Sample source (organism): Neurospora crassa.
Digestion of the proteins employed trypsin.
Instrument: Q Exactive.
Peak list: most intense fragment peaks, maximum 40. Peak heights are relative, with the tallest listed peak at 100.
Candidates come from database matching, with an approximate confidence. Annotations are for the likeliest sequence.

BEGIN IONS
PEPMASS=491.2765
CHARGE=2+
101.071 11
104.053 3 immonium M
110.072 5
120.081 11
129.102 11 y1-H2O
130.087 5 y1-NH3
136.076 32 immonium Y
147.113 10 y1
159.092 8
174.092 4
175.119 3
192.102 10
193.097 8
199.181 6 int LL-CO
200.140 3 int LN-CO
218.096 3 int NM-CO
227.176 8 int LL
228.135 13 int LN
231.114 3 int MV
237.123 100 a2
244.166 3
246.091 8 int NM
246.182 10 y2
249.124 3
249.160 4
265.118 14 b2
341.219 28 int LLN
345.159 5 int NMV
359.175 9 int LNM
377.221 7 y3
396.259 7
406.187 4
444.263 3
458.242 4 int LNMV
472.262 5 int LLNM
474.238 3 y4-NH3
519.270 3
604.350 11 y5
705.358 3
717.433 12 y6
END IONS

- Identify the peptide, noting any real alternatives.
  TYLLNMVK (secure)

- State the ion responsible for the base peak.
  Peak m/z 237.123 -> a2: the first 2 residues (TY), charge 1+, minus CO.

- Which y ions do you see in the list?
  y1, y2, y3, y5 and y6.

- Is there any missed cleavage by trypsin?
  There are none.

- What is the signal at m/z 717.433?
  The m/z 717.433 peak is y6, meaning the last 6 residues (LLNMVK), charge 1+.